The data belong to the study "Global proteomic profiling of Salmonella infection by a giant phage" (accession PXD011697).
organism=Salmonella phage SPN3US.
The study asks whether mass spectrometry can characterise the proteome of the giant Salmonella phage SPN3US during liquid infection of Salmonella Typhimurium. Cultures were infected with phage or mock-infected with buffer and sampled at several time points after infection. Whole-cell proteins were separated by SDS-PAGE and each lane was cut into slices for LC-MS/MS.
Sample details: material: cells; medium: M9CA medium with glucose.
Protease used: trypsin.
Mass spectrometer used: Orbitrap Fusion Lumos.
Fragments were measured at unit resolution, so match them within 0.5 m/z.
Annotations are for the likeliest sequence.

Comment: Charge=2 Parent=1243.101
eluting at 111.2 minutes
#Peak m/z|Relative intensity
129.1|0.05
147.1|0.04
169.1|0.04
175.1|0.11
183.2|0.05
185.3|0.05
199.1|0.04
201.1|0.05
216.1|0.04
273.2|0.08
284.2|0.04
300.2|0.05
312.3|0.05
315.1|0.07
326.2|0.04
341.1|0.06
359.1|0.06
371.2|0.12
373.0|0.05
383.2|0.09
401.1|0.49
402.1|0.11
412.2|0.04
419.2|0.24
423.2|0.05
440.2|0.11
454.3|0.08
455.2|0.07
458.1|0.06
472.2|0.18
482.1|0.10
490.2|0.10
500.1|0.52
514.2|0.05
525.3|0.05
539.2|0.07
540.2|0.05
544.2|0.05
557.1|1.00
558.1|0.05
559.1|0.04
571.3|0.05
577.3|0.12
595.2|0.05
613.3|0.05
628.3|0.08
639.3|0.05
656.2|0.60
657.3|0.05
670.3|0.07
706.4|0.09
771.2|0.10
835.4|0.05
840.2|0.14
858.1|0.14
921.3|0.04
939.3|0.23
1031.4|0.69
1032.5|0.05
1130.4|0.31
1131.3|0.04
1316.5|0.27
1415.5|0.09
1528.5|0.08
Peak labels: 175.1 = y1 +R; 419.2 = y3 +PF; 490.2 = y4 +A; 577.3 = y5 +S; 706.4 = y6 +E; 835.4 = y7 +E; 1031.4 = y9 +PV; 1130.4 = y10 +V; 1316.5 = y12 +AD; 1415.5 = y13 +V; 273.2 = b2 +C(+39.99)E; 401.1 = b3 +Q; 500.1 = b4 +V; 557.1 = b5 +G; 656.2 = b6 +V; 771.2 = b7 +D; 383.2 = b3-H2O; 482.1 = b4-H2O; 539.2 = b5-H2O; 639.3 = b6-NH3; 840.2 = b8-H2O; 939.3 = b9-H2O; 373.0 = a3; 628.3 = a6; 472.2 = y4-H2O or a4; 858.1 = b8 or y16 2+; 558.1 = b5 isotope; 657.3 = b6 isotope; 1032.5 = y9 isotope; 1131.3 = y10 isotope
Best match: C(+39.99)EQVGVDSVLVADVPVEESAPFR
Certainty: leaning, 70%
Could also be: other (doubtful, 30%)
Observed mass: 2484.187 Da